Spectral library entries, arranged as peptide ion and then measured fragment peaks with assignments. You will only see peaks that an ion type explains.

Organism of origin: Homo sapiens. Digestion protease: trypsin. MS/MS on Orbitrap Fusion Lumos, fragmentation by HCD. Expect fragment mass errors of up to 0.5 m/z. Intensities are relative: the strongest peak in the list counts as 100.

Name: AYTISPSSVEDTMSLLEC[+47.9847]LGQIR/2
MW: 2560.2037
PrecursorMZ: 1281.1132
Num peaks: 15
175.08 30 y1
235.18 7 b2
288.13 46 y2
318.01 12 b3-H2O
336.07 14 b3
416.16 20 y3
456.19 8 y4-NH3
473.21 100 y4
474.24 24 y4 iso1
518.29 7 b5-H2O
586.25 29 y5
587.25 12 y5 iso1
737.34 17 y6
1113.62 7 y20^2
1245.74 10 y22^2
Conf.: 0.90

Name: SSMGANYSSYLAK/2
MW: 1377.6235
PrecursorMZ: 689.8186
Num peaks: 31
129.15 23 y1-H2O
147.08 26 y1 or a2
175.09 20 b2
201.07 10 y2-NH3
218.16 22 y2
278.08 9 a3
288.11 18 b3-H2O
314.16 7 y3-NH3
331.21 20 y3
363.07 11 b4
406.14 7 a5
416.19 8 b5-H2O or y7^2
434.12 7 b5
494.17 13 y4
581.34 21 y5
668.26 52 y6
669.26 14 y6 iso1
711.39 7 b7
831.38 44 y7
832.41 20 y7 iso1
927.47 7 y8-H2O
928.38 9 y8-NH3
945.45 55 y8
946.47 22 y8 iso1
1016.47 24 y9
1017.53 15 y9 iso1
1056.51 8 y10-NH3
1073.50 100 y10
1074.51 54 y10 iso1
1204.53 19 y11
1205.49 10 y11 iso1
Conf.: 0.99

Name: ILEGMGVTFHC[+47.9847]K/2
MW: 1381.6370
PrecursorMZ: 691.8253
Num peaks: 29
129.06 12 y1-H2O
147.07 8 y1
199.15 100 a2
227.21 58 b2
298.15 20 y2
356.14 10 b3
385.12 7 a4
413.24 8 b4
417.06 7 y3-H2O
435.16 51 y3
436.15 9 y3 iso1
485.67 7 y8^2
514.26 7 y9^2
516.22 7 a5
582.26 43 y4
635.39 10 y11^2
665.25 10 y5-H2O
782.35 12 y6
821.30 7 y7-H2O
839.34 54 y7
840.40 21 y7 iso1
970.32 13 y8
971.39 7 y8 iso1
1010.37 7 y9-NH3
1027.40 44 y9
1028.39 18 y9 iso1
1156.45 22 y10
1157.44 10 y10 iso1
1269.54 8 y11
Conf.: 0.90